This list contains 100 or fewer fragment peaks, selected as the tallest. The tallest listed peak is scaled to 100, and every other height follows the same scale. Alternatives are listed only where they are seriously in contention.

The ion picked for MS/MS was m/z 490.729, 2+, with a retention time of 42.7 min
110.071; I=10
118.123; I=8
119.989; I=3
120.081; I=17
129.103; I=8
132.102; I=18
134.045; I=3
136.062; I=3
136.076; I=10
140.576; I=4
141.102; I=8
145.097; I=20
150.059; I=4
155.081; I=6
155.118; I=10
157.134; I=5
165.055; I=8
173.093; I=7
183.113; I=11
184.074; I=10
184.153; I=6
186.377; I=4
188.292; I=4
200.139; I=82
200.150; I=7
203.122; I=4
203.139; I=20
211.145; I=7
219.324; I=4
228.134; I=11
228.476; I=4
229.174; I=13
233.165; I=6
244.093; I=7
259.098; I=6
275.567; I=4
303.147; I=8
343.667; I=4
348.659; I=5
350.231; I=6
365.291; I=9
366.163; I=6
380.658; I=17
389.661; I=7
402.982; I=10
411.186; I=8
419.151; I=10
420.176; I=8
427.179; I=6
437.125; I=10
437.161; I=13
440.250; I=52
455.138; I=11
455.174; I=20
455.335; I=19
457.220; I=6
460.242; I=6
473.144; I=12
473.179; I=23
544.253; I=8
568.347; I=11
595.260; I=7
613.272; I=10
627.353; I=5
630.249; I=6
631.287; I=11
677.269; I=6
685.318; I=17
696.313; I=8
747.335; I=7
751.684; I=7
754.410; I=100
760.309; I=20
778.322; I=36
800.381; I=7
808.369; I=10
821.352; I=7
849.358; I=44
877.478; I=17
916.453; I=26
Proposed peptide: TAFHSSM[Oxidation]AL (confidence 99%)
Modifications: oxidation on M7 | Calculated mass: 979.4433 Da | Matched intensity: 27% | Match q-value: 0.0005 | Source protein: Transcriptional enhancer factor TEF-3 (TEAD4, Q15561) | Neutral mass: 979.443 Da
Fragment assignments:
  110.071 imm. H
  120.081 imm. F
  132.102 y1
  145.097 a2
  155.081 b2-H2O
  173.093 b2
  203.139 y2
  380.658 b7-H2O²⁺
  389.661 b7²⁺
  457.220 b4
  460.242 y5-CH4SO
  544.253 b5
  613.272 b6-H2O
  631.287 b6
  760.309 b7-H2O
  778.322 b7
  808.369 y7
  849.358 b8

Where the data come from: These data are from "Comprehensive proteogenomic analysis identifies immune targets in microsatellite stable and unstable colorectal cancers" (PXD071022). The biological material was derived from Homo sapiens. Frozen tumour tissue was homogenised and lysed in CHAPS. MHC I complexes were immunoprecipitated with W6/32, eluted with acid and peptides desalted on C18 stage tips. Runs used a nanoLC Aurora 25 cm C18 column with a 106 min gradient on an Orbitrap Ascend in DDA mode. Conditions of this sample: material: primary tumor tissue (rectum); clinical group: rectum adenocarcinoma; extract: HLA class I peptides (W6/32 immunoprecipitation). Undigested sample; no protease applied. Measured on Orbitrap Ascend.